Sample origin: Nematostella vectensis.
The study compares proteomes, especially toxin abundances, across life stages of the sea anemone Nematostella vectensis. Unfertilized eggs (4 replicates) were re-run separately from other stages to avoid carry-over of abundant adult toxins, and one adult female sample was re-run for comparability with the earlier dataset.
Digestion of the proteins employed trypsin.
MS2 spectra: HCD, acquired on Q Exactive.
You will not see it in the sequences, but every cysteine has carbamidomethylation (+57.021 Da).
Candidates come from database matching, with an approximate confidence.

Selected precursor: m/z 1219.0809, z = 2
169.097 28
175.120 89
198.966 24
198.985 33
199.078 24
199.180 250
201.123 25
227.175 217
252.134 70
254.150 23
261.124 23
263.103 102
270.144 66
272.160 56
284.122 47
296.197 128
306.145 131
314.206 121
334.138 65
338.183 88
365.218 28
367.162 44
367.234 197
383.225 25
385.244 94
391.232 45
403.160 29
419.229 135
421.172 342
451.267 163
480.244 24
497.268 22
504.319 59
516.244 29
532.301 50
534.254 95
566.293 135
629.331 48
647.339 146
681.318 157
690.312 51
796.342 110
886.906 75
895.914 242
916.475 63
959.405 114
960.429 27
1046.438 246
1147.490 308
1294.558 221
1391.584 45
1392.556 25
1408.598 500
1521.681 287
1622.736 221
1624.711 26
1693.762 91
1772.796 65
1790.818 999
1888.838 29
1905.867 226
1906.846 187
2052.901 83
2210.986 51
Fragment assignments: 169.097 (int PA); 175.120 (y1); 199.180 (a2); 201.123 (int IS); 227.175 (b2); 252.134 (int PAT-H2O); 254.150 (int ISA-H2O); 263.103 (int FD); 270.144 (int PAT); 272.160 (int ISA); 284.122 (int DPA); 296.197 (b3-H2O); 306.145 (int SAF); 314.206 (b3); 334.138 (int AFD); 338.183 (y2); 367.234 (b4-H2O); 383.225 (int PATL); 385.244 (b4); 419.229 (int ISAF); 421.172 (int SAFD); 451.267 (y3); 497.268 (int PATLN); 566.293 (y4); 629.331 (b6-H2O); 647.339 (b6); 681.318 (y5); 796.342 (y6); 886.906 (y15-H2O²⁺); 895.914 (y15²⁺); 916.475 (b9); 959.405 (y7); 1046.438 (y8); 1147.490 (y9); 1294.558 (y10); 1391.584 (y11-NH3); 1408.598 (y11); 1521.681 (y12); 1622.736 (y13); 1693.762 (y14); 1772.796 (y15-H2O); 1790.818 (y15); 1888.838 (y16-NH3); 2052.901 (y17); 2210.986 (y19)
Peptide call: IISAFDPATLNFTSYDDDIYR
Probability: 0.99
Mods: none | Molecular formula: C111H161N25O37 | Share of listed intensity explained: 86% | Cleavages seen: 18 of 20 | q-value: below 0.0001 | Observed mass: 2436.147 Da | Residues the ladder does not order: F5-D6